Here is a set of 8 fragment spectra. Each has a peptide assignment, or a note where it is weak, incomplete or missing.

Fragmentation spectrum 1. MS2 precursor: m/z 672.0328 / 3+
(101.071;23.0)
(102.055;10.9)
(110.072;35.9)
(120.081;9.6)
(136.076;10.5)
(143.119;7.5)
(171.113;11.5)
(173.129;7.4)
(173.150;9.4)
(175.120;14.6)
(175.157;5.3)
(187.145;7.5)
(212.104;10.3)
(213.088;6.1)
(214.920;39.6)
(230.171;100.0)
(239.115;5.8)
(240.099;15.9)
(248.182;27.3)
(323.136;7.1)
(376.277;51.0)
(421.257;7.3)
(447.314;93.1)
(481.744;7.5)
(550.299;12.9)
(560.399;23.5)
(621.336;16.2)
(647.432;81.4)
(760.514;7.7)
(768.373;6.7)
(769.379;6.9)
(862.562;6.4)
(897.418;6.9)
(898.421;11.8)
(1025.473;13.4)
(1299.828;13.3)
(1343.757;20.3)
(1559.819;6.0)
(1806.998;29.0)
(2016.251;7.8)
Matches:
#1 VAIHEAM(+15.99)EQQTISIAK(+229.16) [confident]
PTMs: oxidation on M7 and a TMT 6/10/11-plex tag on K16
Mass error: -0.1 ppm
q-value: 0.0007
Protein match: DNA replication licensing factor MCM5 (MCM5, P33992)
Fragment assignments:
(101.071;23.0) = imm Q
(102.055;10.9) = imm E
(110.072;35.9) = imm H
(120.081;9.6) = ?
(136.076;10.5) = ?
(143.119;7.5) = a(2)+
(171.113;11.5) = b(2)+
(173.129;7.4) = ?
(173.150;9.4) = ?
(175.120;14.6) = ?
(175.157;5.3) = ?
(187.145;7.5) = ?
(212.104;10.3) = ?
(213.088;6.1) = ?
(214.920;39.6) = ?
(230.171;100.0) = tag ion
(239.115;5.8) = ?
(240.099;15.9) = ?
(248.182;27.3) = ?
(323.136;7.1) = ?
(376.277;51.0) = y(1)+
(421.257;7.3) = b(4)+
(447.314;93.1) = y(2)+
(481.744;7.5) = ?
(550.299;12.9) = b(5)+
(560.399;23.5) = y(3)+
(621.336;16.2) = b(6)+
(647.432;81.4) = y(4)+
(760.514;7.7) = y(5)+
(768.373;6.7) = b(7)+
(769.379;6.9) = ?
(862.562;6.4) = ?
(897.418;6.9) = b(8)+
(898.421;11.8) = ?
(1025.473;13.4) = b(9)+
(1299.828;13.3) = ?
(1343.757;20.3) = ?
(1559.819;6.0) = ?
(1806.998;29.0) = ?
(2016.251;7.8) = ?

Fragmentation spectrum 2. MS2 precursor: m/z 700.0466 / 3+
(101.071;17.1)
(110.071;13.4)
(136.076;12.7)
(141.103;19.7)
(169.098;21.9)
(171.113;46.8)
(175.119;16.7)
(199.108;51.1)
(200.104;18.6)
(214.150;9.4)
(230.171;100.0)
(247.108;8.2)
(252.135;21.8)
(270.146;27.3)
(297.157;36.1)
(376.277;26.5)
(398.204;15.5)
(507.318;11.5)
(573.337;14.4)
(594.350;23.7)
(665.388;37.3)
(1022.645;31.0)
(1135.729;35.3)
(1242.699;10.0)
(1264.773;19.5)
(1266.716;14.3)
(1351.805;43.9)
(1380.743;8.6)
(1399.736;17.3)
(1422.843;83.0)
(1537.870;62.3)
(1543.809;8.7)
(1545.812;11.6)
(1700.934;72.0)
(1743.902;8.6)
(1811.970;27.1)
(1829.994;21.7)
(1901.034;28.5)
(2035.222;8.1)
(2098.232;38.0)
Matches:
#1 TPAQYDASELK(+229.16)ASMK(+229.16) [confident]
PTMs: a TMT 6/10/11-plex tag on K11 and a TMT 6/10/11-plex tag on K15
Mass error: -0.1 ppm
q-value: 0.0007
Fragment assignments:
(101.071;17.1) = imm Q
(110.071;13.4) = ?
(136.076;12.7) = imm Y
(141.103;19.7) = int. PA-CO
(169.098;21.9) = int. PA
(171.113;46.8) = a(2)+
(175.119;16.7) = ?
(199.108;51.1) = b(2)+
(200.104;18.6) = int. AQ
(214.150;9.4) = ?
(230.171;100.0) = tag ion
(247.108;8.2) = ?
(252.135;21.8) = b(3)-H2O+
(270.146;27.3) = b(3)+
(297.157;36.1) = int. PAQ
(376.277;26.5) = y(1)+
(398.204;15.5) = b(4)+
(507.318;11.5) = y(2)+
(573.337;14.4) = ?
(594.350;23.7) = y(3)+
(665.388;37.3) = y(4)+
(1022.645;31.0) = y(5)+
(1135.729;35.3) = y(6)+
(1242.699;10.0) = ?
(1264.773;19.5) = y(7)+
(1266.716;14.3) = ?
(1351.805;43.9) = y(8)+
(1380.743;8.6) = ?
(1399.736;17.3) = ?
(1422.843;83.0) = y(9)+
(1537.870;62.3) = y(10)+
(1543.809;8.7) = ?
(1545.812;11.6) = ?
(1700.934;72.0) = y(11)+
(1743.902;8.6) = ?
(1811.970;27.1) = y(12)-NH3+
(1829.994;21.7) = ?
(1901.034;28.5) = ?
(2035.222;8.1) = ?
(2098.232;38.0) = ?

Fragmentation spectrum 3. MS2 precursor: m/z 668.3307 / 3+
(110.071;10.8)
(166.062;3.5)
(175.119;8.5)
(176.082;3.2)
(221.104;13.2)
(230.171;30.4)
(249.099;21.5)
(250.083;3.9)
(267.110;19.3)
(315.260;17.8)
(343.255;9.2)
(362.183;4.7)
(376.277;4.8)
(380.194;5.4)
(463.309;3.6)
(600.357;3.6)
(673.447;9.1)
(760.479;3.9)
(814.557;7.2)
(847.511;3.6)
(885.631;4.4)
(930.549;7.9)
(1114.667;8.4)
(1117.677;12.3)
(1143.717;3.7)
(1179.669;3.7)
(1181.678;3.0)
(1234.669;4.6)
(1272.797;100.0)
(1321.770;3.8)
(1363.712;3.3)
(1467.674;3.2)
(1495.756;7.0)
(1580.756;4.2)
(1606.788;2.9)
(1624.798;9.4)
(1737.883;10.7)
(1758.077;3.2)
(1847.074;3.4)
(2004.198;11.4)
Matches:
#1 EHLEMELEK(+229.16)AEMER [probable]
PTMs: a TMT 6/10/11-plex tag on K9
Mass error: +0.0 ppm
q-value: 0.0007
Protein match: Kinectin (KTN1, Q86UP2)
Fragment assignments:
(110.071;10.8) = imm H
(166.062;3.5) = ?
(175.119;8.5) = y(1)+
(176.082;3.2) = ?
(221.104;13.2) = ?
(230.171;30.4) = tag ion
(249.099;21.5) = b(2)-H2O+
(250.083;3.9) = ?
(267.110;19.3) = b(2)+
(315.260;17.8) = ?
(343.255;9.2) = ?
(362.183;4.7) = b(3)-H2O+
(376.277;4.8) = ?
(380.194;5.4) = b(3)+
(463.309;3.6) = ?
(600.357;3.6) = ?
(673.447;9.1) = ?
(760.479;3.9) = ?
(814.557;7.2) = ?
(847.511;3.6) = ?
(885.631;4.4) = ?
(930.549;7.9) = ?
(1114.667;8.4) = ?
(1117.677;12.3) = ?
(1143.717;3.7) = ?
(1179.669;3.7) = ?
(1181.678;3.0) = ?
(1234.669;4.6) = y(8)+
(1272.797;100.0) = ?
(1321.770;3.8) = ?
(1363.712;3.3) = y(9)+
(1467.674;3.2) = ?
(1495.756;7.0) = ?
(1580.756;4.2) = ?
(1606.788;2.9) = ?
(1624.798;9.4) = ?
(1737.883;10.7) = ?
(1758.077;3.2) = ?
(1847.074;3.4) = ?
(2004.198;11.4) = ?

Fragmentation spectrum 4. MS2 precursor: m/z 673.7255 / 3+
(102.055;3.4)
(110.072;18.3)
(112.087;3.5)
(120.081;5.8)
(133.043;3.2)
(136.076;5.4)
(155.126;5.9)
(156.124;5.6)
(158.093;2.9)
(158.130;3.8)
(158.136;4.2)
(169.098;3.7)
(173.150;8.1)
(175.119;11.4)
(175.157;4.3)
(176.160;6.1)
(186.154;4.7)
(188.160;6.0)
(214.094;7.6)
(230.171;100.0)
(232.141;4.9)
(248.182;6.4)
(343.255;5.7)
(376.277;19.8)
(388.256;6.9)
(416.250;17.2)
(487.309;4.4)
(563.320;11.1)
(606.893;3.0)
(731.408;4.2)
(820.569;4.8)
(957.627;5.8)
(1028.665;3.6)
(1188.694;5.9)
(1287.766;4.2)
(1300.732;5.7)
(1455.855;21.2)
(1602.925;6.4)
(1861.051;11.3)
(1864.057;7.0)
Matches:
#1 (+229.16)-WFPAVC(+57.02)AHSK(+229.16)K(+229.16) at M+1 [confident]
PTMs: a TMT 6/10/11-plex tag on the N-terminus, carbamidomethylation on C6, a TMT 6/10/11-plex tag on K10 and a TMT 6/10/11-plex tag on K11
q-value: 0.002
Protein match: Double-stranded RNA-specific adenosine deaminase (ADAR, P55265)
Fragment assignments:
(102.055;3.4) = ?
(110.072;18.3) = imm H
(112.087;3.5) = ?
(120.081;5.8) = imm F
(133.043;3.2) = imm C(cam)
(136.076;5.4) = ?
(155.126;5.9) = ?
(156.124;5.6) = ?
(158.093;2.9) = ?
(158.130;3.8) = ?
(158.136;4.2) = ?
(169.098;3.7) = ?
(173.150;8.1) = ?
(175.119;11.4) = ?
(175.157;4.3) = ?
(176.160;6.1) = ?
(186.154;4.7) = ?
(188.160;6.0) = ?
(214.094;7.6) = ?
(230.171;100.0) = tag ion
(232.141;4.9) = ?
(248.182;6.4) = ?
(343.255;5.7) = ?
(376.277;19.8) = y(1)+
(388.256;6.9) = a(1)+
(416.250;17.2) = b(1)+
(487.309;4.4) = ?
(563.320;11.1) = b(2)+
(606.893;3.0) = ?
(731.408;4.2) = b(4)+
(820.569;4.8) = y(3)+
(957.627;5.8) = y(4)+
(1028.665;3.6) = y(5)+
(1188.694;5.9) = y(6)+
(1287.766;4.2) = y(7)+
(1300.732;5.7) = ?
(1455.855;21.2) = y(9)+
(1602.925;6.4) = y(10)+
(1861.051;11.3) = ?
(1864.057;7.0) = ?

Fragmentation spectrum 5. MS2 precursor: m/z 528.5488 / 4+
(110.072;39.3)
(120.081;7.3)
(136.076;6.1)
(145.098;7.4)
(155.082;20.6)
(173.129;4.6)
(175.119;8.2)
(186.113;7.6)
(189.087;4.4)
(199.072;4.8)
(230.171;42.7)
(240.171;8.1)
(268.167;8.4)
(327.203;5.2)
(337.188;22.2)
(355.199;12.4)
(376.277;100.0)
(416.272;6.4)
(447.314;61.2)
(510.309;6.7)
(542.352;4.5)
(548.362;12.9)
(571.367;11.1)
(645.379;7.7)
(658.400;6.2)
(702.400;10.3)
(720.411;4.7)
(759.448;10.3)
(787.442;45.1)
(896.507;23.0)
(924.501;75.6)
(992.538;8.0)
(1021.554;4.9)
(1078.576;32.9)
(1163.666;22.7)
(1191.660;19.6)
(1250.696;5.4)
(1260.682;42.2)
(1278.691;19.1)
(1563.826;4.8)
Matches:
#1 (+229.16)-IK(+100.02)SEHPGLSIGDTAK(+229.16) [probable]
PTMs: a TMT 6/10/11-plex tag on the N-terminus, succinylation on K2 and a TMT 6/10/11-plex tag on K15
Mass error: -0.7 ppm
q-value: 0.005
Protein match: High mobility group protein B2 (HMGB2, P26583)
Fragment assignments:
(110.072;39.3) = imm H
(120.081;7.3) = ?
(136.076;6.1) = ?
(145.098;7.4) = ?
(155.082;20.6) = int. PG
(173.129;4.6) = ?
(175.119;8.2) = ?
(186.113;7.6) = ?
(189.087;4.4) = ?
(199.072;4.8) = ?
(230.171;42.7) = tag ion
(240.171;8.1) = ?
(268.167;8.4) = int. PGL
(327.203;5.2) = ?
(337.188;22.2) = ?
(355.199;12.4) = int. PGLS
(376.277;100.0) = y(1)+
(416.272;6.4) = ?
(447.314;61.2) = y(2)+
(510.309;6.7) = ?
(542.352;4.5) = ?
(548.362;12.9) = y(3)+
(571.367;11.1) = b(2)+
(645.379;7.7) = y(4)-H2O+
(658.400;6.2) = b(3)+
(702.400;10.3) = y(5)-H2O+
(720.411;4.7) = y(5)+
(759.448;10.3) = a(4)+
(787.442;45.1) = b(4)+
(896.507;23.0) = a(5)+
(924.501;75.6) = b(5)+
(992.538;8.0) = ?
(1021.554;4.9) = b(6)+
(1078.576;32.9) = b(7)+
(1163.666;22.7) = a(8)+
(1191.660;19.6) = b(8)+
(1250.696;5.4) = a(9)+
(1260.682;42.2) = b(9)-H2O+
(1278.691;19.1) = b(9)+
(1563.826;4.8) = b(12)+

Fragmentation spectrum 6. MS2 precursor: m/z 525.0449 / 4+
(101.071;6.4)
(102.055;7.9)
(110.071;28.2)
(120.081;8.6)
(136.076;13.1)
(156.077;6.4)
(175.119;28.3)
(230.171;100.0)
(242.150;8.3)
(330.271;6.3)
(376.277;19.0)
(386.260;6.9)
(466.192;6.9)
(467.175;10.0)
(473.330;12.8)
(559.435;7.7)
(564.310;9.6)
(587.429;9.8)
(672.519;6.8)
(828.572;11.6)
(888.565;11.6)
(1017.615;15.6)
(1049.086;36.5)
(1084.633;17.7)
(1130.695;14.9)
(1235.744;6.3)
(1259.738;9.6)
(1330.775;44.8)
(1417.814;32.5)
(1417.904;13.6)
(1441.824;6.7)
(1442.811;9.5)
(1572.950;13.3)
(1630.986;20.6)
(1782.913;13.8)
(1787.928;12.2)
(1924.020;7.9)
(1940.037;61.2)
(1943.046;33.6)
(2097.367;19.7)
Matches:
#1 (+229.16)-K(+229.16)LQAQ(+0.98)MK(+229.16)DC(+57.02)MR [unlikely]
Fragment assignments:
(101.071;6.4) = imm Q
(102.055;7.9) = ?
(110.071;28.2) = ?
(120.081;8.6) = ?
(136.076;13.1) = ?
(156.077;6.4) = ?
(175.119;28.3) = y(1)+
(230.171;100.0) = tag ion
(242.150;8.3) = ?
(330.271;6.3) = ?
(376.277;19.0) = ?
(386.260;6.9) = ?
(466.192;6.9) = y(3)+
(467.175;10.0) = ?
(473.330;12.8) = ?
(559.435;7.7) = a(1)+
(564.310;9.6) = ?
(587.429;9.8) = b(1)+
(672.519;6.8) = a(2)+
(828.572;11.6) = b(3)+
(888.565;11.6) = ?
(1017.615;15.6) = ?
(1049.086;36.5) = prec++
(1084.633;17.7) = ?
(1130.695;14.9) = ?
(1235.744;6.3) = ?
(1259.738;9.6) = ?
(1330.775;44.8) = ?
(1417.814;32.5) = ?
(1417.904;13.6) = ?
(1441.824;6.7) = ?
(1442.811;9.5) = ?
(1572.950;13.3) = ?
(1630.986;20.6) = ?
(1782.913;13.8) = ?
(1787.928;12.2) = ?
(1924.020;7.9) = ?
(1940.037;61.2) = ?
(1943.046;33.6) = ?
(2097.367;19.7) = ?

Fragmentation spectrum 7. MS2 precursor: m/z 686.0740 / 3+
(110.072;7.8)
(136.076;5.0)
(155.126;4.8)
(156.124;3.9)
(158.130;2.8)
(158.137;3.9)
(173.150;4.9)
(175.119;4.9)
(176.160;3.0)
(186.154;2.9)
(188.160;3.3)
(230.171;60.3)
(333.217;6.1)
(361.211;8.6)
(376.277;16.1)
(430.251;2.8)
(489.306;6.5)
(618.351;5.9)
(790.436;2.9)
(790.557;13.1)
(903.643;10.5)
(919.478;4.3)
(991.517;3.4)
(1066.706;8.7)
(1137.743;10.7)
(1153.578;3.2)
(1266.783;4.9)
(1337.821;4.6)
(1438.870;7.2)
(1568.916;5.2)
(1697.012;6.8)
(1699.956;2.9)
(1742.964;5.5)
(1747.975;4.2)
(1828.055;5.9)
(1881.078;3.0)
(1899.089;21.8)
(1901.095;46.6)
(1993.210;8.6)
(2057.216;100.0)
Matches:
#1 MK(+229.16)ETAEAYLGK(+229.16)K(+229.16) [confident]
PTMs: a TMT 6/10/11-plex tag on K2, a TMT 6/10/11-plex tag on K11 and a TMT 6/10/11-plex tag on K12
Mass error: -0.2 ppm
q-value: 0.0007
Protein match: Endoplasmic reticulum chaperone BiP (HSPA5, P11021)
Fragment assignments:
(110.072;7.8) = ?
(136.076;5.0) = imm Y
(155.126;4.8) = ?
(156.124;3.9) = ?
(158.130;2.8) = ?
(158.137;3.9) = ?
(173.150;4.9) = ?
(175.119;4.9) = ?
(176.160;3.0) = ?
(186.154;2.9) = ?
(188.160;3.3) = ?
(230.171;60.3) = tag ion
(333.217;6.1) = ?
(361.211;8.6) = ?
(376.277;16.1) = y(1)+
(430.251;2.8) = ?
(489.306;6.5) = b(2)+
(618.351;5.9) = b(3)+
(790.436;2.9) = b(5)+
(790.557;13.1) = y(3)+
(903.643;10.5) = y(4)+
(919.478;4.3) = b(6)+
(991.517;3.4) = ?
(1066.706;8.7) = y(5)+
(1137.743;10.7) = y(6)+
(1153.578;3.2) = b(8)+
(1266.783;4.9) = y(7)+
(1337.821;4.6) = y(8)+
(1438.870;7.2) = y(9)+
(1568.916;5.2) = ?
(1697.012;6.8) = ?
(1699.956;2.9) = ?
(1742.964;5.5) = ?
(1747.975;4.2) = ?
(1828.055;5.9) = ?
(1881.078;3.0) = ?
(1899.089;21.8) = ?
(1901.095;46.6) = ?
(1993.210;8.6) = ?
(2057.216;100.0) = ?

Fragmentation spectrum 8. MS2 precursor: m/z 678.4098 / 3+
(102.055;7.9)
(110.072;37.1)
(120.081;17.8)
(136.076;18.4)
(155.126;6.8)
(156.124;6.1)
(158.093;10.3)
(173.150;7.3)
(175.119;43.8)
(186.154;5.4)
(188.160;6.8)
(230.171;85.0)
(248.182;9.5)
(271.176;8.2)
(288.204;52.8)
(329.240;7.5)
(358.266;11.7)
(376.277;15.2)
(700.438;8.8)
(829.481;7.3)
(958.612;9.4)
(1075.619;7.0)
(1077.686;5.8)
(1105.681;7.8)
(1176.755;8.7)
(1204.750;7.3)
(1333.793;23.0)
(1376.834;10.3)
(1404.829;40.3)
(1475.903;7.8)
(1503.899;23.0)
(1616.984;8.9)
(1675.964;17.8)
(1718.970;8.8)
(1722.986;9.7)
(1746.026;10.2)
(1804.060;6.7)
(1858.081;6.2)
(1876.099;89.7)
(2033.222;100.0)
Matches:
#1 (+229.16)-KGGK(+229.16)EFVEAVLELR [probable]
PTMs: a TMT 6/10/11-plex tag on the N-terminus and a TMT 6/10/11-plex tag on K4
Mass error: -0.5 ppm
Protein match: Core histone macro-H2A.1 (MACROH2A1, O75367)
Fragment assignments:
(102.055;7.9) = imm E
(110.072;37.1) = ?
(120.081;17.8) = imm F
(136.076;18.4) = ?
(155.126;6.8) = ?
(156.124;6.1) = ?
(158.093;10.3) = y(1)-NH3+
(173.150;7.3) = ?
(175.119;43.8) = y(1)+
(186.154;5.4) = ?
(188.160;6.8) = ?
(230.171;85.0) = tag ion
(248.182;9.5) = ?
(271.176;8.2) = y(2)-NH3+
(288.204;52.8) = y(2)+
(329.240;7.5) = ?
(358.266;11.7) = b(1)+
(376.277;15.2) = ?
(700.438;8.8) = y(6)+
(829.481;7.3) = y(7)+
(958.612;9.4) = b(5)+
(1075.619;7.0) = y(9)+
(1077.686;5.8) = a(6)+
(1105.681;7.8) = b(6)+
(1176.755;8.7) = a(7)+
(1204.750;7.3) = b(7)+
(1333.793;23.0) = b(8)+
(1376.834;10.3) = a(9)+
(1404.829;40.3) = b(9)+
(1475.903;7.8) = a(10)+
(1503.899;23.0) = b(10)+
(1616.984;8.9) = b(11)+
(1675.964;17.8) = y(13)+
(1718.970;8.8) = ?
(1722.986;9.7) = ?
(1746.026;10.2) = b(12)+
(1804.060;6.7) = ?
(1858.081;6.2) = ?
(1876.099;89.7) = ?
(2033.222;100.0) = prec+

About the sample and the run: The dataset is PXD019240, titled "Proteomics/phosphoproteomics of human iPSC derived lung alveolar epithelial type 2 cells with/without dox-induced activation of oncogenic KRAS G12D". Sampled organism(s): Homo sapiens. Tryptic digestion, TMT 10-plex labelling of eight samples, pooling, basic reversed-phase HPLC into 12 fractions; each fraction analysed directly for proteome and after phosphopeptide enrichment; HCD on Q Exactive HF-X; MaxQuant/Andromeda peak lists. The sample was digested using trypsin. MS/MS acquired on Q Exactive HF-X. Multiply charged fragments may be listed at their singly charged m/z, since the data were charge-deconvoluted.